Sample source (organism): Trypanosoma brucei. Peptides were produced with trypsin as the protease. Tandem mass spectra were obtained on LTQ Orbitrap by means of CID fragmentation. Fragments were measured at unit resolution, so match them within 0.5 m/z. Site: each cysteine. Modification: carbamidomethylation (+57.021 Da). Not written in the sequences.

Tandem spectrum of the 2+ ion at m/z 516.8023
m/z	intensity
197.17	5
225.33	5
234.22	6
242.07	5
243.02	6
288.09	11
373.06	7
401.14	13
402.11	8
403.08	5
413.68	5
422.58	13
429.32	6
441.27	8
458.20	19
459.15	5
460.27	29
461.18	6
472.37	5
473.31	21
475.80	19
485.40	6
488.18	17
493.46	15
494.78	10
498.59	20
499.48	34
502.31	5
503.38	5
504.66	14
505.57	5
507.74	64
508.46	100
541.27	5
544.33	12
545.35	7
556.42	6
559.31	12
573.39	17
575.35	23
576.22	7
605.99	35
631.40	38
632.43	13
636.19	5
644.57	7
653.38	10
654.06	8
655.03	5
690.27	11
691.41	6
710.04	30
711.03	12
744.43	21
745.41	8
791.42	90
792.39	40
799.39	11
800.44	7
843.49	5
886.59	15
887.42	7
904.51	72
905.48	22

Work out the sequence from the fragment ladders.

A neutral mass of 1031.590 Da follows from the precursor at m/z 516.8023 with charge 2+.

y series, C-terminal end first, starting from the mass of water plus a proton (19.018):
y2 234.22: +215.20 = a gap that could be K/Q + S, or N + T
y4 460.27: +226.05 = a gap that could be E + P, or L/I + L/I
y5 575.35: +115.08 = D
y6 690.27: +114.92 = D
y7 791.42: +101.15 = T
y8 904.51: +113.09 = L/I
From the last y ion to the whole peptide (MH+): 128.09 = K/Q

b series, reading in from the N-terminus, initial value a proton (1.007):
b2 242.07: +241.06 = a gap that could be K/Q + L/I
b4 458.20: +216.13 = a gap that could be D + T, or E + S
b5 573.39: +115.19 = D
b7 799.39: +226.00 = a gap that could be E + P, or L/I + L/I
b8 886.59: +87.20 = S
The last b ion falls 128.00 short of MH+ minus water, which corresponds to K/Q

The steps fix (K/Q)LTDD[226.00 Da]S(K/Q), where a mass stands for residues that they leave open. Any L could be I.

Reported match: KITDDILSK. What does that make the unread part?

226.00 Da is IL, whose residues add up to 226.168.
Peptide mass: 1031.586 Da (calculated).

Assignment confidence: 0.99
Annotated peaks: b2-NH3 = 225.33, y2 = 234.22, b2 = 242.07, y5^2 = 288.09, b4-NH3 = 441.27, b4 = 458.20, b4 13C = 459.15, y4 = 460.27, y4 13C = 461.18, p-H2O^2 = 507.74, b5 = 573.39, y5 = 575.35, y5 13C = 576.22, y6 = 690.27, y6 13C = 691.41, y7 = 791.42, y7 13C = 792.39, b7 = 799.39, b7 13C = 800.44, b8 = 886.59, y8 = 904.51, y8 13C = 905.48